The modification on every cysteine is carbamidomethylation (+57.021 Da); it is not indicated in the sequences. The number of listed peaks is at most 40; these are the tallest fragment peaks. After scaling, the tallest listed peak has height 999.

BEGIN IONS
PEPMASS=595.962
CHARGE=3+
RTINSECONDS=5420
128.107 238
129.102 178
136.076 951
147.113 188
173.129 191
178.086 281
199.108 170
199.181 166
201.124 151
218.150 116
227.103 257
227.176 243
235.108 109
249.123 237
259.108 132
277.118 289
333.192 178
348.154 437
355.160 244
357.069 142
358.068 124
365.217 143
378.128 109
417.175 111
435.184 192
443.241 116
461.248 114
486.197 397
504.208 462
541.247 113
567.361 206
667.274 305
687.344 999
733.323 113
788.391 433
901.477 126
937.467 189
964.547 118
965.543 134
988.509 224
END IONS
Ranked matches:
1. [Acetyl]-YAASSYLSLTPEQWK: very likely, 90%
Calculated mass: 1784.8621 Da | Intensity explained: 72% | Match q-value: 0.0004 | Measured neutral mass: 1784.864 Da | Residues the ladder does not order: Y1-A2, S5-L7, P11-E12
Ions assigned: 129.10 is y1-H2O+; 136.08 is imm Y; 147.11 is y1+; 173.13 is internal-LS-CO; 178.09 is a1+; 199.11 is internal-TP; 201.12 is internal-LS; 227.10 is internal-PE; 249.12 is a2+; 259.11 is b2-H2O+; 277.12 is b2+; 333.19 is y2+; 348.15 is b3+; 355.16 is internal-PEQ; 417.18 is b4-H2O+; 435.18 is b4+; 443.24 is y3-H2O+; 461.25 is y3+; 504.21 is b5-H2O+; 667.27 is b6-H2O+; 687.34 is y5+; 788.39 is y6+; 901.48 is y7+; 988.51 is y8+

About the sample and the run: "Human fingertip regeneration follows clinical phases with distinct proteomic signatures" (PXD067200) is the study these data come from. Biological source: Homo sapiens. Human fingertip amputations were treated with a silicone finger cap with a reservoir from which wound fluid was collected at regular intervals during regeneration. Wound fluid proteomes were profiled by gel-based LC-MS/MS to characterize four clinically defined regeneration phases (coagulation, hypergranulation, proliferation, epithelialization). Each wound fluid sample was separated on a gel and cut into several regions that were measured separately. Experimental condition: material: wound fluid; clinical group: fingertip amputation wound; treatment: silicone finger cap. Digest: trypsin. MS instrument: Q Exactive HF.